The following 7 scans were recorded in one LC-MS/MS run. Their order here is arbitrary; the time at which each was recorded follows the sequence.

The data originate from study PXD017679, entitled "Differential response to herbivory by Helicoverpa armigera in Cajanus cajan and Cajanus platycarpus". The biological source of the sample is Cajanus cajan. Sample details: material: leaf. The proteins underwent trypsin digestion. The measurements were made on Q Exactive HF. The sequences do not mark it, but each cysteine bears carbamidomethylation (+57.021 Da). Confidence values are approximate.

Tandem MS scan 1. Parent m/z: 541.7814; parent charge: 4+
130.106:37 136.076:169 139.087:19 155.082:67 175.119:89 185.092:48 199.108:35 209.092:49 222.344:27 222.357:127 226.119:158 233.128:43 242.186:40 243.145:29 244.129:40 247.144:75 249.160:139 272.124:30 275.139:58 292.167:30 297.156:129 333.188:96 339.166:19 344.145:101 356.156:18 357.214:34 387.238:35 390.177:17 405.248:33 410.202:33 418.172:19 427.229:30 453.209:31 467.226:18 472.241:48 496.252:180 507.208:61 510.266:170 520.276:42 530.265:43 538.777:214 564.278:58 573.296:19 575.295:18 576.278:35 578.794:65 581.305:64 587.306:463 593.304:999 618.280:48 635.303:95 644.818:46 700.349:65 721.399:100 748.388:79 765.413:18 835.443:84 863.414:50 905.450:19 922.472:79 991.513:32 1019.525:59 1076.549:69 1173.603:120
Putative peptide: KYIDDLKDPGPSNKPYSAR
Match confidence: 99%
What each peak is: {"immonium Y": 136.076, "int(PG)": 155.082, "y1": 175.119, "int(PS)": 185.092, "int(LK)": 242.186, "int(NK)": 243.145, "int(KD)": 244.129, "b2-NH3": 275.139, "b2": 292.167, "y5(2+)": 297.156, "y3": 333.188, "int(PGPS)": 339.166, "int(IDD)": 344.145, "int(GPSN)": 356.156, "int(DLK)": 357.214, "b3-H2O": 387.238, "b3": 405.248, "int(PSNK)": 427.229, "int(PGPSN)": 453.209, "int(DDLK)": 472.241, "y4": 496.252, "int(YIDD)": 507.208, "y9(2+)": 510.266, "b4": 520.276, "y10-NH3(2+)": 530.265, "y10(2+)": 538.777, "b10(2+)": 573.296, "y5-H2O": 575.295, "y5-NH3": 576.278, "y11-NH3(2+)": 578.794, "int(PGPSNK)": 581.305, "y11(2+)": 587.306, "y5": 593.304, "b5-NH3": 618.280, "b5": 635.303, "y12(2+)": 644.818, "y13-NH3(2+)": 700.349, "y6": 721.399, "b6": 748.388, "y14(2+)": 765.413, "y7": 835.443, "y8-NH3": 905.450, "y8": 922.472, "b8": 991.513, "y9": 1019.525, "y10": 1076.549, "y11": 1173.603}
RT: 41.4 min

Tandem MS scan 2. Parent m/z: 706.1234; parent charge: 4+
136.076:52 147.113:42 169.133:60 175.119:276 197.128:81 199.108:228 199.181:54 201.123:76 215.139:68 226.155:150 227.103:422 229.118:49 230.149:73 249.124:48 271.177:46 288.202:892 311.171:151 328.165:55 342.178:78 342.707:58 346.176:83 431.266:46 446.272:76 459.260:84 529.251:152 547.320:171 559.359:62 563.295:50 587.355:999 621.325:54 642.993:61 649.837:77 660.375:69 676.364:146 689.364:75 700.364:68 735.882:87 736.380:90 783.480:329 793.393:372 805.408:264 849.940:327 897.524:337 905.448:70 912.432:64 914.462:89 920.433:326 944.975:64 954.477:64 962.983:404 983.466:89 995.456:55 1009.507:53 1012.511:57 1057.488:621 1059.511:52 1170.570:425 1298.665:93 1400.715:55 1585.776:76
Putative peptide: KPTFIPVNPEIDATKLHDEETGITR
Match confidence: 98%
What each peak is: {"int(PV-CO)": 169.133, "y1": 175.119, "int(PV)": 197.128, "int(PT)": 199.108, "int(ID-CO)": 201.123, "int(IT)": 215.139, "b2": 226.155, "int(PE)": 227.103, "int(ID)": 229.118, "int(TK)": 230.149, "int(TF)": 249.124, "int(PVN)": 311.171, "int(PTF-H2O)": 328.165, "b6(2+)": 342.707, "int(PTF)": 346.176, "y4": 446.272, "int(PTFI)": 459.260, "y9(2+)": 529.251, "y5": 547.320, "a5": 559.359, "b5": 587.355, "y11(2+)": 649.837, "y6": 676.364, "y12(2+)": 700.364, "y13(2+)": 735.882, "y13(2+) iso1": 736.380, "b7": 783.480, "y14(2+)": 793.393, "y7": 805.408, "y15(2+)": 849.940, "b8": 897.524, "y16-H2O(2+)": 905.448, "y16(2+)": 914.462, "y8": 920.433, "y17-NH3(2+)": 954.477, "y17(2+)": 962.983, "y9": 1057.488, "y10": 1170.570, "y11": 1298.665, "y14": 1585.776}
RT: 72.2 min

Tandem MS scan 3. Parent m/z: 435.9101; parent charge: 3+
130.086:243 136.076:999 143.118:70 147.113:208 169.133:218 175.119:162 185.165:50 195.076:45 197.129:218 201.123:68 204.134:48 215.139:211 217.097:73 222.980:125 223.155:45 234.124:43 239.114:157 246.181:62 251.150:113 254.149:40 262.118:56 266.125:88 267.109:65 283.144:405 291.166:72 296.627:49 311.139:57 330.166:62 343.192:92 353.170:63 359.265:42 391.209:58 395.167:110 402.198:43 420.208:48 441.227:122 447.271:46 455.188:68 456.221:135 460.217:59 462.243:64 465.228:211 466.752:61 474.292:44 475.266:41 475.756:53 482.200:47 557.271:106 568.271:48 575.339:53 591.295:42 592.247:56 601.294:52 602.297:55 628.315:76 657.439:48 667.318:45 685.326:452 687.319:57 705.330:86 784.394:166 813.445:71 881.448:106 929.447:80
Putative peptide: EILHTHTDLVK
Match confidence: 99%
What each peak is: {"y1-NH3": 130.086, "y1": 147.113, "a2": 215.139, "y2": 246.181, "y3": 359.265, "b8-H2O(2+)": 465.228, "y8-H2O(2+)": 466.752, "y4": 474.292, "b4-H2O": 475.266, "y8(2+)": 475.756, "y5": 575.339, "y7": 813.445, "b8-H2O": 929.447}
Another precursor seems to contribute: YFNPVGAHESGK, 3+, precursor 435.88. Ions: y2 204.134, y3 291.166, b2 311.139, y4 420.208, y5 557.271, y7 685.326, y8 784.394, y9 881.448
RT: 40.8 min

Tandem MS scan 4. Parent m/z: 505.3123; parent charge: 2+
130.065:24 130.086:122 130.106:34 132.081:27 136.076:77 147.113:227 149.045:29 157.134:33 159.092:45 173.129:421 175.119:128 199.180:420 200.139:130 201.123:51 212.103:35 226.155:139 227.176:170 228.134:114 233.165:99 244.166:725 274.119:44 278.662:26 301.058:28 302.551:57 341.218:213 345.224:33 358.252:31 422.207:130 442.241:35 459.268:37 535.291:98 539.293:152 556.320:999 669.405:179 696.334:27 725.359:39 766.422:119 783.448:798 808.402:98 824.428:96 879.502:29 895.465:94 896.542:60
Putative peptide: LLNLPNGLR
Match confidence: 99%
What each peak is: {"y1": 175.119, "a2": 199.180, "int(LN-CO)": 200.139, "int(PN)": 212.103, "b2": 227.176, "int(LN)": 228.134, "y5(2+)": 278.662, "b3": 341.218, "y3": 345.224, "y4-NH3": 442.241, "y4": 459.268, "y5-NH3": 539.293, "y5": 556.320, "y6": 669.405, "y7-NH3": 766.422, "y7": 783.448, "y8-NH3": 879.502}
RT: 72.9 min

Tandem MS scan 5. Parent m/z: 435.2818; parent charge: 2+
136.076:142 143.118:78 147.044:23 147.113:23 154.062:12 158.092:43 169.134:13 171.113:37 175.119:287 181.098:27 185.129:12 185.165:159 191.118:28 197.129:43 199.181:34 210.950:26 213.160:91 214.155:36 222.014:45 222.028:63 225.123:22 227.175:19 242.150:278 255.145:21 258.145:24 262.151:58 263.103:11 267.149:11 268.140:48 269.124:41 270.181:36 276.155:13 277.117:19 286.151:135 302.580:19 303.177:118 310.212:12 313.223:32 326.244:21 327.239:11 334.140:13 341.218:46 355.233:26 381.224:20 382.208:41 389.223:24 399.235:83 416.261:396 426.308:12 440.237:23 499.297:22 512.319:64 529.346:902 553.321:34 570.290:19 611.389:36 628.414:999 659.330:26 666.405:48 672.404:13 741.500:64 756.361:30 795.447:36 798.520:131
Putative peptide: AGIVLLQR
Match confidence: 99%
What each peak is: {"int(GI-CO)": 143.118, "y1-NH3": 158.092, "int(GI)": 171.113, "y1": 175.119, "int(IV-CO)": 185.165, "int(LL-CO)": 199.181, "int(IV)": 213.160, "a3": 214.155, "int(LL)": 227.175, "b3": 242.150, "int(GIV)": 270.181, "y2-NH3": 286.151, "y2": 303.177, "a4": 313.223, "int(IVL)": 326.244, "b4": 341.218, "int(LLQ)": 355.233, "y3-NH3": 399.235, "y3": 416.261, "y4-NH3": 512.319, "y4": 529.346, "y5-NH3": 611.389, "y5": 628.414, "y6": 741.500, "y7": 798.520}
RT: 63.0 min

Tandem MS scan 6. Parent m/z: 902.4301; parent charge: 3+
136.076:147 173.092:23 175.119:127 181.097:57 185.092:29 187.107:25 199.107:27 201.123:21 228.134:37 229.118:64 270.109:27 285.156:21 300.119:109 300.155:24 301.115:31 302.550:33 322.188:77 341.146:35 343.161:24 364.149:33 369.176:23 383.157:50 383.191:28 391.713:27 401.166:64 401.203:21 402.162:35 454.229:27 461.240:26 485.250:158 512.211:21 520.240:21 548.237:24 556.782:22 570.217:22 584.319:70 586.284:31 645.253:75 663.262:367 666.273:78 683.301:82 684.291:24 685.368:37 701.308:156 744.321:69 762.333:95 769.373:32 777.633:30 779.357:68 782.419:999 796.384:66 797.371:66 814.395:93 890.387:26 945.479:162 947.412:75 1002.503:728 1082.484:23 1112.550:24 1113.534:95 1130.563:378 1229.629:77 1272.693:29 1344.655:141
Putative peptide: LDATANDIPSDTFDVQGYPTVYFR
Match confidence: 99%
What each peak is: {"immonium Y": 136.076, "int(AT)": 173.092, "y1": 175.119, "int(PT-H2O)": 181.097, "int(PS)": 185.092, "int(PT)": 199.107, "a2": 201.123, "int(VQ)": 228.134, "b2": 229.118, "int(VQG)": 285.156, "int(PSD)": 300.119, "b3": 300.155, "int(AND)": 301.115, "y2": 322.188, "int(NDI)": 343.161, "int(DTF)": 364.149, "b4-H2O": 383.191, "y6(2+)": 391.713, "int(PSDT)": 401.166, "b4": 401.203, "int(TAND)": 402.162, "b5-H2O": 454.229, "int(YPTV)": 461.240, "y3": 485.250, "int(PSDTF)": 548.237, "y9-H2O(2+)": 556.782, "y4": 584.319, "b6": 586.284, "int(PSDTFD)": 663.262, "b7-H2O": 683.301, "y5": 685.368, "b7": 701.308, "y6": 782.419, "b8-H2O": 796.384, "b8-NH3": 797.371, "b8": 814.395, "y7": 945.479, "y8": 1002.503, "y9-H2O": 1112.550, "y9-NH3": 1113.534, "y9": 1130.563, "y10": 1229.629, "y11": 1344.655}
RT: 96.6 min

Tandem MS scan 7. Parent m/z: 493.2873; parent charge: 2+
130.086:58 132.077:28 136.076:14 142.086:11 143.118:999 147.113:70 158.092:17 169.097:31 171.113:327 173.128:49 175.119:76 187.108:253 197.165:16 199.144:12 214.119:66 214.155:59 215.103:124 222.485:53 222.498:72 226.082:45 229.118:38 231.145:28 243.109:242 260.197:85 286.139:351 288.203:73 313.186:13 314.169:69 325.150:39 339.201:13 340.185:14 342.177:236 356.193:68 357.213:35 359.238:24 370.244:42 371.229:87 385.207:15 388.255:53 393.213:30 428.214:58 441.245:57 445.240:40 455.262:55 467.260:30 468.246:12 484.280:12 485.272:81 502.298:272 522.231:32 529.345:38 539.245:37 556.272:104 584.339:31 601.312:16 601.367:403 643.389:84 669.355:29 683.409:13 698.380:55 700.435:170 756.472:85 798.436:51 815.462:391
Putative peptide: GLDVVNQIK
Match confidence: 99%
What each peak is: {"y1-NH3": 130.086, "a2": 143.118, "y1": 147.113, "b2": 171.113, "int(DV-CO)": 187.108, "int(VV)": 199.144, "int(VN)": 214.119, "int(DV)": 215.103, "int(LD)": 229.118, "int(NQ)": 243.109, "y2": 260.197, "b3": 286.139, "int(VVN)": 313.186, "int(DVV)": 314.169, "int(VNQ)": 342.177, "int(NQI)": 356.193, "a4": 357.213, "y3-H2O": 370.244, "y3-NH3": 371.229, "b4": 385.207, "y3": 388.255, "int(DVVN)": 428.214, "int(VVNQ)": 441.245, "int(VNQI)": 455.262, "b5": 484.280, "y4-NH3": 485.272, "y4": 502.298, "y5-NH3": 584.339, "y5": 601.367, "y6-NH3": 683.409, "y6": 700.435, "y7-NH3": 798.436, "y7": 815.462}
RT: 57.5 min